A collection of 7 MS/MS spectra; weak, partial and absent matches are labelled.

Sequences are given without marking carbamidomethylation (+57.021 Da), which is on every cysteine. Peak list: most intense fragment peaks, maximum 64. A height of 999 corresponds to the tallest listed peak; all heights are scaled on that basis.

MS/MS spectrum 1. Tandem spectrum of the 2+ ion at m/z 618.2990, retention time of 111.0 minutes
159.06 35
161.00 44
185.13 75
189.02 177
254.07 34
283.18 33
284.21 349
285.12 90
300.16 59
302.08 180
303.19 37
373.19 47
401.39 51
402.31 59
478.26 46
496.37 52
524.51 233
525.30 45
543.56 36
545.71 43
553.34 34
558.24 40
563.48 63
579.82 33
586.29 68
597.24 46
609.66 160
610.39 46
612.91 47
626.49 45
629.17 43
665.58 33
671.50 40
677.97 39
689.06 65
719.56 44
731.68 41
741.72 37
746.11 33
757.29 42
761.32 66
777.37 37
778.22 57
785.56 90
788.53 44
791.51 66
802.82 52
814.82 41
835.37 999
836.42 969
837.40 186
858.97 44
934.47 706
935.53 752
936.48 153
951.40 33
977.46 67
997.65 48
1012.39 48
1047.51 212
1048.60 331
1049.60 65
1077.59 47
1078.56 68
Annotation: y(7) 835.37, y(8) 934.47, y(9) 1047.51, y(9)(2+) 524.51, b(2) 189.02, b(3) 302.08, y(6)-NH3 761.32, b(3)-H2O 284.21, a(2) 161.00, a(4) 373.19
Candidate sequences:
- STIVGDFDPER (98%)
Calculated mass: 1234.5830 Da | Precursor mass error: +0.4 ppm | Intensity explained: 38%

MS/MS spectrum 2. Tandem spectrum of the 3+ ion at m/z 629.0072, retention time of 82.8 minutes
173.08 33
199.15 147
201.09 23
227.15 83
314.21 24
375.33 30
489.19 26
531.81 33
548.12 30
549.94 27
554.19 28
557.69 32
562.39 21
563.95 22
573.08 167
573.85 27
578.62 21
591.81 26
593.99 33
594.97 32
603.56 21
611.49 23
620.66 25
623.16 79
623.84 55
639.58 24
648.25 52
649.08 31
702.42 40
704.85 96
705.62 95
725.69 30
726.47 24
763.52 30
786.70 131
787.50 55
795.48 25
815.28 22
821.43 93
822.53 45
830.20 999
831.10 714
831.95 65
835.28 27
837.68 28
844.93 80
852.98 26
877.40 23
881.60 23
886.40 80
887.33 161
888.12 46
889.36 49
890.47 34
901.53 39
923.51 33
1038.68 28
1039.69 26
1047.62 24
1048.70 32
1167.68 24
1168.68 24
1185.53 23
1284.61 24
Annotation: y(3) 375.33, y(5) 573.08, y(6) 702.42, y(8) 901.53, y(9) 1038.68, y(10) 1167.68, y(12)(2+) 704.85, y(13)(2+) 786.70, y(15)(2+) 886.40, b(2) 227.15, b(3) 314.21, a(2) 199.15, y(14)(2+) or y(7) 830.20
Candidate sequences:
- LLSYLQEHAQEVVLDK (99%)
Calculated mass: 1883.9993 Da | Precursor mass error: +0.3 ppm | Intensity explained: 42%

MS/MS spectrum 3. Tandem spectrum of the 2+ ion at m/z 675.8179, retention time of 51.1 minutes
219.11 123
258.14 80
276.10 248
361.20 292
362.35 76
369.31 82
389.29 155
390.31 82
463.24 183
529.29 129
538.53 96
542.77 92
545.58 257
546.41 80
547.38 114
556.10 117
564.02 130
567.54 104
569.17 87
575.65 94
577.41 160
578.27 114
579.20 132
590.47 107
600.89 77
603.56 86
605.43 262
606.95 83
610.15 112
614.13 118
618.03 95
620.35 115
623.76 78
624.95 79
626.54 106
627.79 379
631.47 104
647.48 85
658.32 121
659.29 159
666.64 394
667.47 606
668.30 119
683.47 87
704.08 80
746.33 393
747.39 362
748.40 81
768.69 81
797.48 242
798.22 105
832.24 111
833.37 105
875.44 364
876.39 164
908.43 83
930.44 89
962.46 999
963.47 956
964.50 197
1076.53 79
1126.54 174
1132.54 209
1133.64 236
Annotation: y(5) 463.24, y(6) 578.27, y(8) 746.33, y(9) 875.44, y(10) 962.46, y(11)(2+) 538.53, y(12) 1132.54, b(2) 219.11, b(3) 276.10, b(4) 389.29, b(6) 605.43, b(3)-H2O 258.14, a(4) 361.20, a(6) 577.41, b(7)-H2O or y(7)-NH3 658.32, prec-H2O(2+) 666.64, y(9) iso1 876.39
Candidate sequences:
- FAGLSEAPDGGSSR (99%)
Calculated mass: 1349.6212 Da | Precursor mass error: +0.1 ppm | Intensity explained: 38%

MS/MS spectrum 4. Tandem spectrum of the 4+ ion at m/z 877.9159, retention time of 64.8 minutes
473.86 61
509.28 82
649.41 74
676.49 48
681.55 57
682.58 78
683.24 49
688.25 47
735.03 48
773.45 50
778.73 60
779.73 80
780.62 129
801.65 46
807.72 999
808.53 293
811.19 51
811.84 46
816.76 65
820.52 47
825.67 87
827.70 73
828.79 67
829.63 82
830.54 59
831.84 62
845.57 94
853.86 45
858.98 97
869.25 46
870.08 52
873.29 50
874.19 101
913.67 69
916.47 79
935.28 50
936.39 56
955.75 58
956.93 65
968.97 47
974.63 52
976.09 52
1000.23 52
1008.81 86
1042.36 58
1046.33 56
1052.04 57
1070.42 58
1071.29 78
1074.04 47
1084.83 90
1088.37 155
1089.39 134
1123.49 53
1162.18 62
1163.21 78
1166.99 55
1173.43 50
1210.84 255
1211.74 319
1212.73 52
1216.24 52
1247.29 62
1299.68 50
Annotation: y(22)(2+) 1162.18, y(23)(2+) 1210.84, y(23)(3+) 807.72, b(9)(2+) 509.28, b(10) 1088.37, b(10)-H2O 1070.42, b(10) iso1 1089.39
Candidate sequences:
- EEKEEETAAAPPVEEGEEQKPPAAEELAVDTGK picked at isotope +1 (50%)
- EEKEEETAAAPPVEEGEEQ(deam)KPPAAEELAVDTGK (25%)

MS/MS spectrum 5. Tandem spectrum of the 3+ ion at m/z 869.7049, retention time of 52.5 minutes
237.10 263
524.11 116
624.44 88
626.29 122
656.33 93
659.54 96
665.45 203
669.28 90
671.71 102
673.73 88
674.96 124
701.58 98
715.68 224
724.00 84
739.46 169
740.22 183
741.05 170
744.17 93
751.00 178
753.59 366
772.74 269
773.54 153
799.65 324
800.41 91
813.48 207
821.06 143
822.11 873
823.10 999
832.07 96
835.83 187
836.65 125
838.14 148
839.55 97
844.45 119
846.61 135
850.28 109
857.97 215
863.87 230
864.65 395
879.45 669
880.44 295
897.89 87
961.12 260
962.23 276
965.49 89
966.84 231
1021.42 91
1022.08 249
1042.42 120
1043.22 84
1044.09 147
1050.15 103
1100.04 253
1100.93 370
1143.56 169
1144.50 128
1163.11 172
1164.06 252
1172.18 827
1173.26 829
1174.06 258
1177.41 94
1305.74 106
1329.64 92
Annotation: y(11) 1329.64, y(11)(2+) 665.45, y(14)(2+) 822.11, y(15)(2+) 879.45, y(16)(2+) 961.12, y(17)(2+) 1042.42, y(18)(2+) 1100.04, y(19)(2+) 1143.56, y(20)(2+) 1172.18, b(5) 524.11, b(7) 850.28, b(8) 965.49, b(6)-H2O 669.28, a(2) 237.10, prec-H2O(3+) 863.87
Candidate sequences:
- TYGSDYYDPSEPTEEEEPSKQR (90%)
Calculated mass: 2606.0933 Da | Precursor mass error: -0.1 ppm | Intensity explained: 31%

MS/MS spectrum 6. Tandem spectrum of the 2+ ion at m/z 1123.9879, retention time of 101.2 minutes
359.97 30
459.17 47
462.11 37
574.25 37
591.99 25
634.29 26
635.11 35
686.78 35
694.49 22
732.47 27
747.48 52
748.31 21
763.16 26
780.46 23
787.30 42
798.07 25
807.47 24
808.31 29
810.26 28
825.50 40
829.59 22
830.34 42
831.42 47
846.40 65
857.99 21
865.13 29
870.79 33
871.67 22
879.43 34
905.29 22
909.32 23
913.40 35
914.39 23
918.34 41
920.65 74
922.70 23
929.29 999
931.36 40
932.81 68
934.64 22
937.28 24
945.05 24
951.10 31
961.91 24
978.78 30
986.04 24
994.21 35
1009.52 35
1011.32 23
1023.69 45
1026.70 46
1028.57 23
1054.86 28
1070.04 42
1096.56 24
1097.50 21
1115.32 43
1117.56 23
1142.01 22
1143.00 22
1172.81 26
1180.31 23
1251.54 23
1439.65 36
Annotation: y(7) 634.29, y(8) 747.48, y(9) 846.40, y(10) 1009.52, y(11) 1096.56, y(14) 1439.65, b(4) 459.17, b(5) 574.25, b(7) 808.31, b(8) 905.29, y(8) iso1 748.31, y(11) iso1 1097.50
Candidate sequences:
- ACQVDFSPDMSYVISGDGNGK (90%)
Calculated mass: 2245.9620 Da | Precursor mass error: -0.3 ppm | Intensity explained: 14%

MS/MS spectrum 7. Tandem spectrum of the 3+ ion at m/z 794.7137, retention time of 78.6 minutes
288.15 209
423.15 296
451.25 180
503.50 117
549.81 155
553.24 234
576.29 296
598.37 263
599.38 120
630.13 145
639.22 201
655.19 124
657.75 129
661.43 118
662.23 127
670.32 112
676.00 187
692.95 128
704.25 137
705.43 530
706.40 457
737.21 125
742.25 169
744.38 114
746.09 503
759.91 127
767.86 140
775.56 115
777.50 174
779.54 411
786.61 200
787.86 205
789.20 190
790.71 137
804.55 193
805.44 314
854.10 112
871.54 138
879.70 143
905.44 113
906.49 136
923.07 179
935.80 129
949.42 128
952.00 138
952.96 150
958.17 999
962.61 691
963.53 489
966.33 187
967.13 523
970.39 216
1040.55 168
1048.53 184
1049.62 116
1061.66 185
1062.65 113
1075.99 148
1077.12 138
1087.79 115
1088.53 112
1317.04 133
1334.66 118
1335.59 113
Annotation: y(6) 576.29, y(7) 705.43, y(8) 804.55, y(9) 905.44, y(10) 962.61, y(11) 1061.66, y(14) 1334.66, b(3) 288.15, b(4) 451.25, b(9) 949.42, b(10) 1048.53, b(13)(2+) 661.43, b(11)-NH3 1088.53, y(10) iso1 963.53, b(10) iso1 1049.62, y(11) iso1 1062.65, y(14) iso1 1335.59
Candidate sequences:
- ESAYPEGSQVGSEVGTVEGSTALK (90%)
Calculated mass: 2381.1234 Da | Precursor mass error: -1.7 ppm | Intensity explained: 29%

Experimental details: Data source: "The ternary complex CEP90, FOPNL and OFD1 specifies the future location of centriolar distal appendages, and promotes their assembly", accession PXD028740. Derived from Homo sapiens. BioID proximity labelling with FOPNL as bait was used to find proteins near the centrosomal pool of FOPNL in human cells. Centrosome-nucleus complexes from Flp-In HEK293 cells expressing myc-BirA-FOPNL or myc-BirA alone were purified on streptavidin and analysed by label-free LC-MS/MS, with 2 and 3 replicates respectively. Sample conditions: strain: HEK293 Flp-In T-REx; material: centrosome-nucleus complexes; extract: streptavidin pull-down (BioID). Protease for the digest: trypsin. Measured on Orbitrap Fusion (CID). Low-resolution MS/MS; allow 0.5 m/z on fragment masses.